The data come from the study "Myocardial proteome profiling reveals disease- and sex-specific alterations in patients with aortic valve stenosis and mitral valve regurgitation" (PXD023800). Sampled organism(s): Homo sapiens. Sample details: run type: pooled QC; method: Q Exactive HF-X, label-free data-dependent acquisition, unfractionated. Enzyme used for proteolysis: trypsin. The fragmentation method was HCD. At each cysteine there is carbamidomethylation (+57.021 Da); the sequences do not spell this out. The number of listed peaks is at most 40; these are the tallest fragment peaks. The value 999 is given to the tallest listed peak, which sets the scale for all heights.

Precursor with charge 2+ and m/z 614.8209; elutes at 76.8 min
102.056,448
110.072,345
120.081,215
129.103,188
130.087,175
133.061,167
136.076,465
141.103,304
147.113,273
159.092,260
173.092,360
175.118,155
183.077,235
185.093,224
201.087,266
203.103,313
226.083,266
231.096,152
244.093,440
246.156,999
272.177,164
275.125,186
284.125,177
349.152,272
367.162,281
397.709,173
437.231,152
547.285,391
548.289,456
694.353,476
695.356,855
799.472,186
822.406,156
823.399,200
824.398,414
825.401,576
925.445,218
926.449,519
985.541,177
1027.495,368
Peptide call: DQWTHITTVK
Match probability: 55%
Also possible: none
Precursor neutral mass: 1227.627 Da
Annotation: {"110.07": "immonium H", "129.10": "y1-H2O", "130.09": "y1-NH3", "147.11": "y1", "159.09": "immonium W", "226.08": "b2-H2O", "244.09": "b2", "272.18": "y5-H2O 2+", "799.47": "y7", "985.54": "y8"}